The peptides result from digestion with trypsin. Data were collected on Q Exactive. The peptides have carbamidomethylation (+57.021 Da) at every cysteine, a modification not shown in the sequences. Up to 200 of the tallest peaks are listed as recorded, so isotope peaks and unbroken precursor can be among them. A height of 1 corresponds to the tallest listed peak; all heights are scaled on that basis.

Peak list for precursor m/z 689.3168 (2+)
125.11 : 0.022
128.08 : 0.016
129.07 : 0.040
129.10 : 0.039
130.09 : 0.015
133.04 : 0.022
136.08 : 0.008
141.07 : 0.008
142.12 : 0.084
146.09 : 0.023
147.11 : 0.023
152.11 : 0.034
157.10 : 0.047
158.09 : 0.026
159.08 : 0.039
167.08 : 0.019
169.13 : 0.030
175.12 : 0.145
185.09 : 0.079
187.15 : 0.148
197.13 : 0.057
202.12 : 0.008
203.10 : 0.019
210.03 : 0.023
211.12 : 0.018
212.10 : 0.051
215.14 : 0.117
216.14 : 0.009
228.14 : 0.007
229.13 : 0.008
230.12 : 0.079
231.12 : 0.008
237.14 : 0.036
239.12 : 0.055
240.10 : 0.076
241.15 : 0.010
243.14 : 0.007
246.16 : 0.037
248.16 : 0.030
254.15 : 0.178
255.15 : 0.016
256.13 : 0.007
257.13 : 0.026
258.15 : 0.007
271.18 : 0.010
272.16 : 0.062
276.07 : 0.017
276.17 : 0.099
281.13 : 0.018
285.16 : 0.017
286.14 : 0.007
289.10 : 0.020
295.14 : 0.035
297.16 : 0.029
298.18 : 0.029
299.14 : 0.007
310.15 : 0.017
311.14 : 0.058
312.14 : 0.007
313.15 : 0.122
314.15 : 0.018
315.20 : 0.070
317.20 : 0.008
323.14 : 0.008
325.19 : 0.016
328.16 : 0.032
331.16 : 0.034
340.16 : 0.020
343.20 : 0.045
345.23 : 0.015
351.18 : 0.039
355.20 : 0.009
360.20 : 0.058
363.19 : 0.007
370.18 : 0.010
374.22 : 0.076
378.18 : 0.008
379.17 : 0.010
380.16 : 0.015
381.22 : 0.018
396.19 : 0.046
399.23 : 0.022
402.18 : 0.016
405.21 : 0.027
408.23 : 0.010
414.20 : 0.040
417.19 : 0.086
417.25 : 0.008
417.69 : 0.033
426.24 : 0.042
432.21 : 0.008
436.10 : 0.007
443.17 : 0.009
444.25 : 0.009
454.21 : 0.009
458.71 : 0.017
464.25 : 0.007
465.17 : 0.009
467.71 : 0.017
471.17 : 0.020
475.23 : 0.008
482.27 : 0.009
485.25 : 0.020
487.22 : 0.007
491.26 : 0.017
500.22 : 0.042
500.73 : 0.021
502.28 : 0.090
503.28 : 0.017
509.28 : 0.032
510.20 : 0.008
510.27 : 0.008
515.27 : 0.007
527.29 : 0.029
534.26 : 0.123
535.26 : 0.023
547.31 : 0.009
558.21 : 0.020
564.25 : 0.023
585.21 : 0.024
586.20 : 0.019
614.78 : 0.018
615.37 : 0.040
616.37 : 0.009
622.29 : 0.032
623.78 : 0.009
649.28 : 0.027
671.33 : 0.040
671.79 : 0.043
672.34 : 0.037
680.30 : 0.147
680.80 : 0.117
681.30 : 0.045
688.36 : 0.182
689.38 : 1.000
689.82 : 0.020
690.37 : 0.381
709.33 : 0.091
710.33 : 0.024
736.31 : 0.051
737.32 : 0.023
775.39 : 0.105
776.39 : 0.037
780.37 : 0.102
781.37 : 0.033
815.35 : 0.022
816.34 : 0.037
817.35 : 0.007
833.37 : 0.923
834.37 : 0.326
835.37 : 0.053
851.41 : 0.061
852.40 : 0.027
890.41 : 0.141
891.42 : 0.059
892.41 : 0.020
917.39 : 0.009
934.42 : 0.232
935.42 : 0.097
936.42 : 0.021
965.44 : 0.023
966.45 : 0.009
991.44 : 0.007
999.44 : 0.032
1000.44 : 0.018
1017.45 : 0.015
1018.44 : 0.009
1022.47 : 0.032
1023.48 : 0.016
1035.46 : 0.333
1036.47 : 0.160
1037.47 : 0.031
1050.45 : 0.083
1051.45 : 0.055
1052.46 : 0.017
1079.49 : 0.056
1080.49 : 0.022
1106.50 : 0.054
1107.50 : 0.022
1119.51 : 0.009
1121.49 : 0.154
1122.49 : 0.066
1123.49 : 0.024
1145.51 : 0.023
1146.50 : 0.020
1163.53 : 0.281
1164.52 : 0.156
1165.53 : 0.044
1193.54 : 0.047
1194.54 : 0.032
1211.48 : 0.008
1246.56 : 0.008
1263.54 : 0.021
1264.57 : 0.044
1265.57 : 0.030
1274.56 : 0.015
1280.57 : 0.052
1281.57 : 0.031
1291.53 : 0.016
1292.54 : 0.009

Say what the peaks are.
175.12 y(1) +R, 246.16 y(2) +A, 360.20 y(3) +N, 475.23 y(4) +D, 622.29 y(5) +F, 709.33 y(6) +S, 780.37 y(7) +A, 851.41 y(8) +A, 965.44 y(9) +N, 1022.47 y(10) +G, 1079.49 y(11) +G, 1193.54 y(12) +N, 1280.57 y(13) +S, 185.09 b(2) +PS, 299.14 b(3) +N, 158.09 y(1)-NH3, 229.13 y(2)-NH3, 1263.54 y(13)-NH3, 167.08 b(2)-H2O, 281.13 b(3)-H2O, 510.20 b(6)-NH3, 157.10 a(2), 710.33 y(6) isotope, 781.37 y(7) isotope, 966.45 y(9) isotope, 1023.48 y(10) isotope, 1080.49 y(11) isotope, 1194.54 y(12) isotope, 1281.57 y(13) isotope

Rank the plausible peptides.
{"PSNGGNAASFDNAR": "99%"}
Probable co-eluting peptide: QQACNCIQGAAR, 2+, precursor 688.81. Ions: 257.13 b(2), 317.20 y(3), 328.16 b(3), 374.22 y(4), 502.28 y(5), 775.39 y(7)